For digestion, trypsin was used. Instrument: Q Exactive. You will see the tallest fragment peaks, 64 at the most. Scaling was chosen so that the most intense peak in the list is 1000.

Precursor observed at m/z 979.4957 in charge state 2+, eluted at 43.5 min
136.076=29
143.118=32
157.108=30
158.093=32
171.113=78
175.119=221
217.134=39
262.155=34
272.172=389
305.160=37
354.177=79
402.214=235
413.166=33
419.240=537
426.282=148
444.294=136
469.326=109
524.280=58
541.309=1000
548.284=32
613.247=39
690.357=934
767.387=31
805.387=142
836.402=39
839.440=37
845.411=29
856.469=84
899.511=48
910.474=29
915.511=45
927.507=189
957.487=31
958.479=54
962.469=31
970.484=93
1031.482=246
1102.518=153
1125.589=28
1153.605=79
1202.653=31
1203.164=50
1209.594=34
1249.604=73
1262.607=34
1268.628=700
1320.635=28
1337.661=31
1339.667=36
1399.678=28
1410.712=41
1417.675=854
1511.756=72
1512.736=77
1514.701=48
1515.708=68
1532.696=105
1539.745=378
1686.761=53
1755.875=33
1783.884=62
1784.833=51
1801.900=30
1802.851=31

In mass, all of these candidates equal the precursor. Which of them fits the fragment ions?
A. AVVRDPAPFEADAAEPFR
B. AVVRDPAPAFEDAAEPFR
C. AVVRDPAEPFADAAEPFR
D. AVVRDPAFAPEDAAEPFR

The answer is AVVRDPAFAPEDAAEPFR, option D.

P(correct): 0.99
Fragment ions: 143.118 [a2], 157.108 [y1-H2O], 158.093 [y1-NH3], 171.113 [b2], 175.119 [y1], 305.160 [y2-NH3], 402.214 [y3-NH3], 413.166 [internal APED], 419.240 [y3], 426.282 [b4], 524.280 [b5-NH3], 541.309 [b5], 548.284 [y4], 613.247 [internal PEDAAE], 690.357 [y6], 805.387 [y7], 839.440 [b8-NH3], 856.469 [b8], 899.511 [a9], 910.474 [b9-NH3], 927.507 [b9], 970.484 [parent-H2O++], 1031.482 [y9], 1102.518 [y10], 1153.605 [b11], 1268.628 [b12], 1320.635 [y12], 1339.667 [b13], 1399.678 [y13-H2O], 1410.712 [b14], 1417.675 [y13], 1511.756 [a15], 1514.701 [y14-H2O], 1515.708 [y14-H2O isotope], 1532.696 [y14], 1539.745 [b15], 1755.875 [a17], 1783.884 [b17]